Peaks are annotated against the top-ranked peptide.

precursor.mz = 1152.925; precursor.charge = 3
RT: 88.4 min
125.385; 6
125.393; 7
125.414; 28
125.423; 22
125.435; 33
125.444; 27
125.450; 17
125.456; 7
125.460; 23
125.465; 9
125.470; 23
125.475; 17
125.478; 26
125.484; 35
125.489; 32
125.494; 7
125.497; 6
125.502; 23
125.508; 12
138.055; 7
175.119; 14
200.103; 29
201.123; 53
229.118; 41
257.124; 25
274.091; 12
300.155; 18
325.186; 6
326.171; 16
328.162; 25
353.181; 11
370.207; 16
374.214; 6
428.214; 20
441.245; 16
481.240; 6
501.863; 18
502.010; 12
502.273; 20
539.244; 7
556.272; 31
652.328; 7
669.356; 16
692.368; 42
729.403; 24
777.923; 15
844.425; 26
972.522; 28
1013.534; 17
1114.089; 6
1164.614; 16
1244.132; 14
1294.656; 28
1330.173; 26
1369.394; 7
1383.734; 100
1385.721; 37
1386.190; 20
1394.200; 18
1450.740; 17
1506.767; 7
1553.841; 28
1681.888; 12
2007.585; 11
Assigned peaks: 175.119 is y1+ | 200.103 is int(AQ) | 201.123 is a2+ | 229.118 is b2+ | 257.124 is int(QQ) | 300.155 is b3+ | 328.162 is int(AQQ) | 370.207 is int(QQL) | 374.214 is y3+ | 428.214 is b4+ | 441.245 is int(IAQQ) | 502.273 is y4+ | 539.244 is b5-NH3+ | 556.272 is b5+ | 652.328 is b6-NH3+ | 669.356 is b6+ | 692.368 is y12++ | 729.403 is y6+ | 844.425 is y7+ | 972.522 is y8+ | 1013.534 is y19++ | 1244.132 is y23++ | 1294.656 is y24++ | 1330.173 is y25++ | 1383.734 is y12+ | 1394.200 is y26++ | 1450.740 is y27++ | 1553.841 is y14+ | 1681.888 is y15+
Candidate: DIAQQLQATC(cam)TSLGSSIQGLPTNVKDQVQQAR isolated at M+1
ID confidence: 0.90
Modifications: carbamidomethylation on C10 | Chemical formula: C143H243N45O52S | Backbone bonds with an ion: 18 of 31 | Protein match: Perilipin-3 (PLIN3, O60664) | Protein positions: 332-363 | Organism: Homo sapiens | Precursor neutral mass: 3455.753 Da (M+1 peak) | Order not fixed by the main ion series: D1-I2, C10-L13, G14-I17, G19-L20, P21-V24, Q27-V28, Q30-A31

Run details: The sample was sourced from Homo sapiens. Recorded for this sample: material: Burkitt lymphoma cells; extract: whole proteome; method: Q Exactive LC-MS/MS. Proteins were digested with trypsin. Fragmentation used: HCD.